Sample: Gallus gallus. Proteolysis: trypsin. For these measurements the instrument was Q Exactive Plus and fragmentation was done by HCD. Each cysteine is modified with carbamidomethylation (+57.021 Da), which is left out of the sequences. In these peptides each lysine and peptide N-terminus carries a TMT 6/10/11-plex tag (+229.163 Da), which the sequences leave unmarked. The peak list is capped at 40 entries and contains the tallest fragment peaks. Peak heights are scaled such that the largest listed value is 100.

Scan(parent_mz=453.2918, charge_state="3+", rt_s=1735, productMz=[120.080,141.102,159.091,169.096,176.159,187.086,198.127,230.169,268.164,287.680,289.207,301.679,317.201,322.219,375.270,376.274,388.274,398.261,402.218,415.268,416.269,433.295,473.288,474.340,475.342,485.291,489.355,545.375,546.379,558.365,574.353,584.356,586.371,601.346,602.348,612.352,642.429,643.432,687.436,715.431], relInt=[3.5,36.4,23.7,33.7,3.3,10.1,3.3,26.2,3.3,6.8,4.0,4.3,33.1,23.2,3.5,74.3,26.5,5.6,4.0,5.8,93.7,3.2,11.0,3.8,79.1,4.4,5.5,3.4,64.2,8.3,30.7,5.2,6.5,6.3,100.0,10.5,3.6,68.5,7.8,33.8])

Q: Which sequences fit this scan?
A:
- SVWLPAVK (prob. 99%)

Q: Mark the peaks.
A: 602.348 -> b3, 416.269 -> b2, 475.342 -> y2, 376.274 -> y1, 643.432 -> y4, 546.379 -> y3, 141.102 -> internal PA-CO, 715.431 -> b4, 169.096 -> internal PA, 317.201 -> b1, 574.353 -> a3, 388.274 -> a2, 230.169 -> tag ion, 159.091 -> Imm-W, 322.219 -> y4++, 687.436 -> a4, 398.261 -> b2-H2O, 289.207 -> a1, 268.164 -> internal PAV

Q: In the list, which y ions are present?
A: y1, y2, y3 and y4.